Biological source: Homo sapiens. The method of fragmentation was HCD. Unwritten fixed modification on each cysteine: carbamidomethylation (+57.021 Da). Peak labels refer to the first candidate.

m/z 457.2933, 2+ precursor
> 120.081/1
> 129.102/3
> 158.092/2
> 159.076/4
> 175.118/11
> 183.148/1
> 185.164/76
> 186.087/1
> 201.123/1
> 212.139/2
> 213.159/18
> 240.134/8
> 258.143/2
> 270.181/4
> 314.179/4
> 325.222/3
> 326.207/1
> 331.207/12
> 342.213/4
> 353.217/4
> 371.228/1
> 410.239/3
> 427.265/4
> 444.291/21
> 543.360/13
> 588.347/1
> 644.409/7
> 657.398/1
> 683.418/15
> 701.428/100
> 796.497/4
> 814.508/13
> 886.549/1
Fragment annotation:
175.118 → y(1)+ +R
331.207 → y(3)+ +GV
444.291 → y(4)+ +I
543.360 → y(5)+ +V
644.409 → y(6)+ +T
701.428 → y(7)+ +G
814.508 → y(8)+ +L
213.159 → b(2)+ +VL
270.181 → b(3)+ +G
371.228 → b(4)+ +T
158.092 → y(1)-NH3+
314.179 → y(3)-NH3+
427.265 → y(4)-NH3+
683.418 → y(7)-H2O+
342.213 → y(7)-H2O++
796.497 → y(8)-H2O+
353.217 → b(4)-H2O+
185.164 → a(2)+
159.076 → int(GT)
201.123 → int(TV)
240.134 → int(GTV-H2O)
258.143 → int(GTV)
Best hit: VLGTVIGVR
Match probability: 0.99
Not ruled out: none found
Monoisotopic mass: 912.5757 Da
Precursor error: -3.9 ppm
Explained intensity: 95%
Backbone bonds with an ion: 7 of 8
Source protein: CST complex subunit STN1 (STN1, Q9H668)
Residues: 59-67